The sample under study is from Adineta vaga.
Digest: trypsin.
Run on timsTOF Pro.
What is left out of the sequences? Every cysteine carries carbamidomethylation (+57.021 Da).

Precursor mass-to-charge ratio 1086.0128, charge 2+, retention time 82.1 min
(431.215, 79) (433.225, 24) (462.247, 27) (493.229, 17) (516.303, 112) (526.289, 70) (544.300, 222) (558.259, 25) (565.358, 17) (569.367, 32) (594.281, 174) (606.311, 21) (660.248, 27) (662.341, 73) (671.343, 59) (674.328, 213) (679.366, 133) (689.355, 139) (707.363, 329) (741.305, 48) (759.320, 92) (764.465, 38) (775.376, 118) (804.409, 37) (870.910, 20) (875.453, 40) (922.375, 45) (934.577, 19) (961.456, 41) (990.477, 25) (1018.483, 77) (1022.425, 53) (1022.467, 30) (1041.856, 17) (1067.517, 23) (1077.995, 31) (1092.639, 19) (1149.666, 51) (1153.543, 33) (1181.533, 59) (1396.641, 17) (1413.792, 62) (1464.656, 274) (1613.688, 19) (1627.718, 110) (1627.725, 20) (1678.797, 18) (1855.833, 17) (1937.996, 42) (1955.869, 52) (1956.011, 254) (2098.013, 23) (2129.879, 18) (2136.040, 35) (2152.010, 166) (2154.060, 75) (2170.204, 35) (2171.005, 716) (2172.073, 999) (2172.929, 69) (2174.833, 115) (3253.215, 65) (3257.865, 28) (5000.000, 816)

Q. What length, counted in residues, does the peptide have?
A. Length: 18 residues.

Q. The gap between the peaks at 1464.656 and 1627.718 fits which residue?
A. They sit 163.062 apart, and that matches tyrosine (Y) (residue mass 163.063).

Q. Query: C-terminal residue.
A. Residue: arginine (R).

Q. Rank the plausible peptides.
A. LTTDIYPADYGWTPDWTR
ID confidence: very strong, 99%

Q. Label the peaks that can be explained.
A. {"462.247": "y_3", "674.328": "y_5", "775.376": "y_6", "961.456": "y_7", "1018.483": "y_8", "1181.533": "y_9", "1464.656": "y_12", "1627.718": "y_13", "870.910": "y_14++", "1855.833": "y_15", "431.215": "b_4", "544.300": "b_5", "707.363": "b_6", "804.409": "b_7", "875.453": "b_8", "990.477": "b_9", "1153.543": "b_10", "1396.641": "b_12", "526.289": "b_5-H2O", "689.355": "b_6-H2O", "516.303": "a_5", "679.366": "a_6", "2171.005": "parent", "493.229": "int TDIY"}

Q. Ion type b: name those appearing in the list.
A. b4, b5, b6, b7, b8, b9, b10 and b12.

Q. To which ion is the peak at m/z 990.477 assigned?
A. m/z: 990.477 | Ion: b_9 | Description: the first 9 residues (LTTDIYPAD), charge 1+

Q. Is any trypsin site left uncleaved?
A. Zero.

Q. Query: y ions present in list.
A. y3, y5, y6, y7, y8, y9, y12, y13, y14 and y15.